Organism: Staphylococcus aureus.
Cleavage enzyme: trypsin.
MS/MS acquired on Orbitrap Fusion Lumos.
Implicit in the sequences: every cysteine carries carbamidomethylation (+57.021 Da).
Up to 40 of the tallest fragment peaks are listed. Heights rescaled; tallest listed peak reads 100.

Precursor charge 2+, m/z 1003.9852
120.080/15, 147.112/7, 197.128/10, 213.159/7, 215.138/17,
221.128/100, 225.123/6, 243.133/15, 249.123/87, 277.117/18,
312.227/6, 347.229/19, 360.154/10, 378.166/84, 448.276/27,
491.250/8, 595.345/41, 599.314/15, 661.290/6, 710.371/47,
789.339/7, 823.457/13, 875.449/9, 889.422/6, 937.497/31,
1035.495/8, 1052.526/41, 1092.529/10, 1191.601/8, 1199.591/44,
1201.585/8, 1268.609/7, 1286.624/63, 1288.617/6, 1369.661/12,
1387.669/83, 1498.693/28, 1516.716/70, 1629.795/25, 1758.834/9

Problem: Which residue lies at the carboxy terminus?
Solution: It is lysine (K).

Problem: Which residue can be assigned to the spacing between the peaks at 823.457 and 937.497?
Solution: The two peaks differ by 114.040; this matches asparagine (N), residue mass 114.043.

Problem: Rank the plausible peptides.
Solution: TFEIETSFDNIDFTSLK
Assignment confidence: 0.99

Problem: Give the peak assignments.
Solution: 221.128 a2, 249.123 b2, 378.166 b3, 1387.669 y12, 1516.716 y13, 1286.624 y11, 710.371 y6, 1199.591 y10, 1052.526 y9, 595.345 y5, 937.497 y8, 1498.693 y13-18, 448.276 y4, 1629.795 y14, 347.229 y3, 277.117 FE internal, 215.138 EI-28 internal, 243.133 EI internal, 120.080 imm. F, 823.457 y7, 1369.661 y12-18, 360.154 b3-18, 1758.834 y15, 1035.495 y9-17, 491.250 b4, 147.112 y1, 1268.609 y11-18, 225.123 EI-18 internal

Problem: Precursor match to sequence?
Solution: Referenced to the computed m/z of 1003.9833, the error is +1.9 ppm.

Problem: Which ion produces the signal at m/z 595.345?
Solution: The peak at m/z 595.345 comes from y5, that is, the last 5 residues (FTSLK), charge 1+.

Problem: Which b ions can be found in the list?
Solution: b2, b3 and b4.